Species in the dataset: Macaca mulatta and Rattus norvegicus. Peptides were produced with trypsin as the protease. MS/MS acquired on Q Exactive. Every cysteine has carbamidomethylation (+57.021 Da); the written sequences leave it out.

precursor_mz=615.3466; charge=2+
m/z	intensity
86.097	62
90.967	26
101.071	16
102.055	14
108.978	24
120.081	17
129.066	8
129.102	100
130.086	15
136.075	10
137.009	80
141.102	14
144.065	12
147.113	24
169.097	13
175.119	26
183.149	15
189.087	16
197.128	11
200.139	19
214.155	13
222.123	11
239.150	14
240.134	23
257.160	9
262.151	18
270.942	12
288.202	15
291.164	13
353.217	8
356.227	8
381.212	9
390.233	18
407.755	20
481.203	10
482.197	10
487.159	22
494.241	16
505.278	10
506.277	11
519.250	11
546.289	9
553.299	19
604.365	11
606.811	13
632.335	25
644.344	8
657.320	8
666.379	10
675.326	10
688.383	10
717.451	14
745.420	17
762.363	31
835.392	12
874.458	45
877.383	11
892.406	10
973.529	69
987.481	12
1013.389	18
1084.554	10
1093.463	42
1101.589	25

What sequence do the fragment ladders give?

The 2+ precursor ion, m/z 615.3466, has neutral mass 1228.679 Da.

y series from the C-terminal end, starting value H2O + H+ (19.018):
y1 175.119: +156.101 = R
y2 262.151: +87.032 = S
y4 519.250: +257.099 = a gap consistent with A + W, or C(+57.02) + P, or E + Q
y5 632.335: +113.085 = L/I
y6 745.420: +113.085 = L/I
y7 874.458: +129.038 = E
y8 973.529: +99.071 = V
y9 1101.589: +128.060 = Q
Final y -> MH+: 128.10 = K

For the b series, read from the N-terminus and start from a proton (1.007):
b2 257.160: +256.153 = a gap consistent with K + Q
b3 356.227: +99.067 = V

Combined: KQVELL[257.099]SR. These steps give only the mass of each gap. Leu and Ile weigh the same, so both are written L.

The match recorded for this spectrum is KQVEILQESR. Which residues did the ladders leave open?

- QE: calculated 257.101, observed 257.099
Total: 1228.678 Da calculated, 1228.679 Da from the precursor.

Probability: 0.99
Peak annotations: 86.097 imm L/I, 101.071 imm Q, 102.055 imm E, 175.119 y1, 239.150 b2-H2O, 240.134 b2-NH3, 257.160 b2, 262.151 y2, 291.164 b5-NH3^2, 356.227 b3, 519.250 y4, 632.335 y5, 745.420 y6, 874.458 y7, 973.529 y8, 1084.554 y9-NH3, 1101.589 y9